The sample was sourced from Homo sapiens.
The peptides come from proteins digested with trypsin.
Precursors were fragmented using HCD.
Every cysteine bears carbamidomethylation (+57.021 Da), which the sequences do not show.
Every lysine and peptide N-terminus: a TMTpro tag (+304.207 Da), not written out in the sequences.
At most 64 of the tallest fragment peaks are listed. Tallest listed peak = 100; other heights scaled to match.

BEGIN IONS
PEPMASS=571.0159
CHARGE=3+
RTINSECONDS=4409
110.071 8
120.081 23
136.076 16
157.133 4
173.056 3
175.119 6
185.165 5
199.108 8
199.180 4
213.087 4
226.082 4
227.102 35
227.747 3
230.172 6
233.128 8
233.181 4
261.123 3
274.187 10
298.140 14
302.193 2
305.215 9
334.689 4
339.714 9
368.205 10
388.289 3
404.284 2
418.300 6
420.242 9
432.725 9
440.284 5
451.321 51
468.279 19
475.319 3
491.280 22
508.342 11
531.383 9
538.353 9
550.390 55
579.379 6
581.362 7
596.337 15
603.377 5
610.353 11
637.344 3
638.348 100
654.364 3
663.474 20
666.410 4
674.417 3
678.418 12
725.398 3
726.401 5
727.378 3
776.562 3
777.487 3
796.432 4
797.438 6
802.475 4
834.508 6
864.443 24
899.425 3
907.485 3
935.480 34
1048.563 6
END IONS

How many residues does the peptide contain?
Number of residues: 10.

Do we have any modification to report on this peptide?
No, there is none to report.

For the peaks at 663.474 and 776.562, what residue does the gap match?
The gap comes to 113.088. The residue that fits is leucine or isoleucine (L/I), residue mass 113.084.

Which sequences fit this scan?
DAFPEAIIVK
Confidence in the match: 0.99

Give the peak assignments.
b3 = 638.348, y2 = 550.390, y1 = 451.321, internal-PE = 227.102, b6 = 935.480, b5 = 864.443, Imm-F = 120.081, b2 = 491.280, y3 = 663.474, internal-PEA = 298.140, a3 = 610.353, whole tag = 305.215, b1 = 420.242, internal-PE-CO = 199.108, b7 = 1048.563, a6 = 907.485, y4 = 776.562

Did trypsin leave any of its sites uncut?
The peptide contains none.

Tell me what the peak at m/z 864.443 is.
The signal at m/z 864.443 is annotated b5: the first 5 residues (DAFPE), charge 1+.